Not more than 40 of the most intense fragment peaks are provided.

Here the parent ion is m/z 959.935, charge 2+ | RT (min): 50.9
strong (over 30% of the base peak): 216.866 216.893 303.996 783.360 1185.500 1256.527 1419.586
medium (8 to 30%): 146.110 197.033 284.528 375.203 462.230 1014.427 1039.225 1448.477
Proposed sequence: LGLSEYAGNC(cam)AGTYSGGNK
Estimated probability: 90%
Other candidates: nothing close
Calculated monoisotopic mass: 1917.8527 Da; Share of listed intensity explained: 46%; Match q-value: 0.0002; Species: Danio rerio; Observed mass: 1917.855 Da
Identified fragments:
375.203 y4
462.230 y5
783.360 y8
1014.427 y10
1185.500 y12
1256.527 y13
1419.586 y14

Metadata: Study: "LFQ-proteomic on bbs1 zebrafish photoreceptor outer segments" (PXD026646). The analysed material came from Danio rerio. The sample: material: photoreceptor outer segments (retina); genotype: bbs1 knockout; time: adult, 5 months; extract: sucrose gradient enriched outer segments. Digestion protease: trypsin. Fragmentation: HCD; instrument: Q Exactive HF.